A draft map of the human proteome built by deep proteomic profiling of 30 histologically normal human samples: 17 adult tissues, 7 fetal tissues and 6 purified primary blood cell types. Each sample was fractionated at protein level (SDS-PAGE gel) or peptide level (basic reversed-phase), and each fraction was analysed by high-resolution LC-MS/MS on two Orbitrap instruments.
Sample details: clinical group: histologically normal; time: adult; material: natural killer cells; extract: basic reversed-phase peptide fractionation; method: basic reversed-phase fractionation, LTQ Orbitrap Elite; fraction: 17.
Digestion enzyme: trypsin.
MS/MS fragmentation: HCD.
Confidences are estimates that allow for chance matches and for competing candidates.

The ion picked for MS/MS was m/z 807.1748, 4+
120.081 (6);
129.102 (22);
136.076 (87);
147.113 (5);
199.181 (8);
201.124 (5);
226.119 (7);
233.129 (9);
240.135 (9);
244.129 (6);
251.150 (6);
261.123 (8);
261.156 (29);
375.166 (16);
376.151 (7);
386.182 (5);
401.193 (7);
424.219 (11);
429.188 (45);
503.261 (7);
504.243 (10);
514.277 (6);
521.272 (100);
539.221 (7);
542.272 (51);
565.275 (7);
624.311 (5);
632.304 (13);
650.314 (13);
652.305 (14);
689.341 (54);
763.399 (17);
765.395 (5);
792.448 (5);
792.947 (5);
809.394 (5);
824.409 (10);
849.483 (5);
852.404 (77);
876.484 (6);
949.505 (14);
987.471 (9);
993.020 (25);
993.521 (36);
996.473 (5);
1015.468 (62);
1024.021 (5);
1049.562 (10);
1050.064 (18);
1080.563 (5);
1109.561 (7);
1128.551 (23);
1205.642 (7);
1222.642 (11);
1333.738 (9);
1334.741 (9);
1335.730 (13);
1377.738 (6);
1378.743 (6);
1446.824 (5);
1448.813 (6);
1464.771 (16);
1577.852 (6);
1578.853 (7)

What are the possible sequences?
1. (carb)-TFHIFYYLLSGAGEHLKTDLLLEPYNK (very high)

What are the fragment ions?
521.27 -> y4, 136.08 -> immonium Y, 852.40 -> b6, 1015.47 -> b7, 689.34 -> b5, 542.27 -> b4, 429.19 -> b3, 993.52 -> y18++ isotope, 261.16 -> y2, 993.02 -> y18++, 1128.55 -> b8, 129.10 -> y1-H2O, 1050.06 -> y19++ isotope, 763.40 -> y6, 375.17 -> PYN internal, 949.51 -> y17++, 632.30 -> y5-H2O, 650.31 -> y5, 424.22 -> y3, 504.24 -> y4-NH3, 824.41 -> a6, 1049.56 -> y19++, 1334.74 -> y11 isotope, 987.47 -> a7, 233.13 -> PY-CO internal, 1333.74 -> y11, 261.12 -> PY internal, 1205.64 -> y10, 503.26 -> y4-H2O, 401.19 -> a3, 876.48 -> y7, 244.13 -> y2-NH3, 514.28 -> a4, 120.08 -> immonium F, 251.15 -> HI internal, 792.95 -> y13++ isotope, 201.12 -> LS internal, 147.11 -> y1, 1446.82 -> y12, 792.45 -> y13++

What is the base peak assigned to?
m/z 521.272, ion y4, the last 4 residues (PYNK), charge 1+.

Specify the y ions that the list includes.
y1, y2, y3, y4, y5, y6, y7, y10, y11, y12, y13, y17, y18 and y19.

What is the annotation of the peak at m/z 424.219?
That peak, m/z 424.219, is y3: the last 3 residues (YNK), charge 1+.

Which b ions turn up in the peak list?
b3, b4, b5, b6, b7 and b8.